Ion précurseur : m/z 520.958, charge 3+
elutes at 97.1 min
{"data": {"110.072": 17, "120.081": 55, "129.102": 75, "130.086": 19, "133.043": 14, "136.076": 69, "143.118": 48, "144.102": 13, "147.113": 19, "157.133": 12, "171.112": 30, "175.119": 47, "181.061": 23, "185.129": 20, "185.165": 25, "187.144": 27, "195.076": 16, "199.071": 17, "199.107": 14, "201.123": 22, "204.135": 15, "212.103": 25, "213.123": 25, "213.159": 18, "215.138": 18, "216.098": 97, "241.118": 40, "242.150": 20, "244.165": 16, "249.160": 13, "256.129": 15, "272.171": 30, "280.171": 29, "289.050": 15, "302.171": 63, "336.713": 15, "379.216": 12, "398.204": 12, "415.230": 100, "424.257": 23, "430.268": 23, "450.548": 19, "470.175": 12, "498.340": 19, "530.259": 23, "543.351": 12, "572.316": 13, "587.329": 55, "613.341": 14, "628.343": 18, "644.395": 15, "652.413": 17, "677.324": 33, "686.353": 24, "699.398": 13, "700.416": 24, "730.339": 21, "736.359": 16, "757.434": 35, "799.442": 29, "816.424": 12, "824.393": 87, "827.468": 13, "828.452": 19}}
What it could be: {"YGRPLLGC[Carbamidomethyl]TIK[Carboxymethyl]PK": "70%"}
Observed mass: 1559.852 Da
Explained peaks:
y1-18 129.10
imm Y 136.08
b5 587.33
b7 757.43
b6 700.42
y3 430.27
y1 147.11
y1-17 130.09
y2 244.17
y5 644.40
imm C(cam) 133.04
y12^2 699.40
b7^2 379.22
y4 543.35

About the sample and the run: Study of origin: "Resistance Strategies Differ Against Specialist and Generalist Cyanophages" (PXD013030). Proteins were proteolysed with trypsin. Run on Q Exactive, fragmented with HCD.